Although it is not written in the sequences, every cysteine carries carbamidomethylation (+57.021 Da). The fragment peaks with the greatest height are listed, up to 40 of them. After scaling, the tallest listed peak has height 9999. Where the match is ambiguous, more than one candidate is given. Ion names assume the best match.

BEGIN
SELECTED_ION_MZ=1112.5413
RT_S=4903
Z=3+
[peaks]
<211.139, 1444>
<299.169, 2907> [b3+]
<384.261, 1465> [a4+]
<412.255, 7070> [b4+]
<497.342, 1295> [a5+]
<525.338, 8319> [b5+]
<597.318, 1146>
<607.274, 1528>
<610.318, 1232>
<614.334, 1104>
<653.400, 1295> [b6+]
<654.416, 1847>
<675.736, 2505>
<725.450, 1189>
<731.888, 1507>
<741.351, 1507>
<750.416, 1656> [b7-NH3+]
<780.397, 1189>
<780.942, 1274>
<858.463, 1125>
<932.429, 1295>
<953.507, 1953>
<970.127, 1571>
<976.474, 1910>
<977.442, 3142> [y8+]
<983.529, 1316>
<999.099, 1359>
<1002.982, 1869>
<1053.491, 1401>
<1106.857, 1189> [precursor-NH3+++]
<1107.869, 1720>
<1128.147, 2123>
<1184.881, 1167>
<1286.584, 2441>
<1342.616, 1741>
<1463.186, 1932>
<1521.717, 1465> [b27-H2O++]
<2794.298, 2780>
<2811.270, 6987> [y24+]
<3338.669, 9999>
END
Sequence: AINLIQNSNYTLTEIAYMTGFSDQSHFTR 60%; else other 40%

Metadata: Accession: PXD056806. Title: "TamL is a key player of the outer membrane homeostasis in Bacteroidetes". Organism of origin: Flavobacterium johnsoniae. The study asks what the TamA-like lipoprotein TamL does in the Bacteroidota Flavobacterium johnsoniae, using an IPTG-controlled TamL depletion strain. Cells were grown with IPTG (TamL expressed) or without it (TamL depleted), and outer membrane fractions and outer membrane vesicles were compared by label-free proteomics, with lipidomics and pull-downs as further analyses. Sample conditions: medium: CYE medium. Proteins were subjected to digestion with trypsin. Source instrument: timsTOF Pro.